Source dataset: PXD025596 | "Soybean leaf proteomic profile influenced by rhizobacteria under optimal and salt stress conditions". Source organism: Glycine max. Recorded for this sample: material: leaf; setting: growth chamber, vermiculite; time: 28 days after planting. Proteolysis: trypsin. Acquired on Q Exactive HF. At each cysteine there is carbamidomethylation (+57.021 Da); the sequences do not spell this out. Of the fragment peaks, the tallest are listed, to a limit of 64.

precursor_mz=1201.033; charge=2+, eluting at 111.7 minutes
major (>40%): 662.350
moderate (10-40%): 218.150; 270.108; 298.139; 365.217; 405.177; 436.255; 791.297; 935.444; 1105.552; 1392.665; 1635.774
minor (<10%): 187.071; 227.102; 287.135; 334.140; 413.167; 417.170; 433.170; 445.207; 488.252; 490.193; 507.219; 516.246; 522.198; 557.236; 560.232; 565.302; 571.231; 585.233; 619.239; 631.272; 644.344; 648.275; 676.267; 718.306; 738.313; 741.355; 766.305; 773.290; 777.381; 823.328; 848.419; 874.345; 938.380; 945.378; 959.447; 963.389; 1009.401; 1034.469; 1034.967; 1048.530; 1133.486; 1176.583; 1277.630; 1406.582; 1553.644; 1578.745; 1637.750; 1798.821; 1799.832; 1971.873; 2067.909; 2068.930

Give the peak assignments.
187.071 = b2, 218.150 = y2, 227.102 = internal PE, 270.108 = internal PGD, 298.139 = internal PEA, 334.140 = b3, 365.217 = y3, 413.167 = internal ADPE, 433.170 = internal PGDY, 436.255 = y4, 445.207 = internal PEAF, 490.193 = internal PGDYG, 516.246 = internal PEAFA, 522.198 = internal DYGW, 565.302 = y5, 585.233 = b6-H2O, 644.344 = y6-H2O, 662.350 = y6, 738.313 = a7, 766.305 = b7, 777.381 = y7, 823.328 = b8, 848.419 = y8, 935.444 = y9, 1009.401 = b9, 1034.469 = y20^2, 1034.967 = y20^2+i, 1048.530 = y10, 1105.552 = y11, 1176.583 = y12, 1277.630 = y13, 1392.665 = y14, 1553.644 = b15, 1578.745 = y15, 1635.774 = y16, 1798.821 = y17, 2067.909 = y20

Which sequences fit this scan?
GEFPGDYGWDTAGLSADPEAFAK (firm)

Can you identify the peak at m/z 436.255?
m/z: 436.255 | Ion: y4 | Description: the last 4 residues (AFAK), charge 1+

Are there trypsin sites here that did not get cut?
The peptide contains none.

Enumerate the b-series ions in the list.
b2, b3, b7, b8, b9 and b15.